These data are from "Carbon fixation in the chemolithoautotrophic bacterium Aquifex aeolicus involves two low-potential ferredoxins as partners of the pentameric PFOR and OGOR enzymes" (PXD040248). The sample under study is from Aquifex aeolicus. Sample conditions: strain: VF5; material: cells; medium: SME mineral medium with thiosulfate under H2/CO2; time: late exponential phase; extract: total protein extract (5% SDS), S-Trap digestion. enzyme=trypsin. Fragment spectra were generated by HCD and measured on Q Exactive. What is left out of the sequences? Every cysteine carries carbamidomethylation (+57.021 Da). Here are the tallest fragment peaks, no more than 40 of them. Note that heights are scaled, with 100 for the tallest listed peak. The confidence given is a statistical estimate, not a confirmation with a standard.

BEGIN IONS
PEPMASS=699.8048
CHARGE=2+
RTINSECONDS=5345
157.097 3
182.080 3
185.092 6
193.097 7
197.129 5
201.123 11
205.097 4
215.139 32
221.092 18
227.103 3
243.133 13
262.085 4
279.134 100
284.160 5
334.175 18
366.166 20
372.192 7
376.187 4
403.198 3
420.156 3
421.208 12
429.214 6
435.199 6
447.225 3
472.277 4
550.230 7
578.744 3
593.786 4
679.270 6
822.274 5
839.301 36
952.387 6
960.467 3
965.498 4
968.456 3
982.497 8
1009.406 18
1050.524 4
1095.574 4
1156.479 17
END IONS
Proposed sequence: EIFGICEDCQK 0.99
Modified residues: only the fixed ones
Chemical formula: C58H91N15O21S2
Calculated mass: 1397.5955 Da
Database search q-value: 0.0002
Protein: Ferric uptake regulation protein (furR2, O67412)
Protein positions: 140-150
Species: Aquifex aeolicus
Observed mass: 1397.595 Da
Order not fixed by the main ion series: E1-I2, C9-K11
Interpreted peaks: {"y6": 839.30, "a2": 215.14, "y8": 1009.41, "y9": 1156.48, "b2": 243.13, "b3-H2O": 372.19, "y4": 550.23, "b4-H2O": 429.21, "y5": 679.27, "y3": 435.20, "y7": 952.39, "y6-NH3": 822.27, "y6(2+)": 420.16, "b4": 447.23, "y9(2+)": 578.74}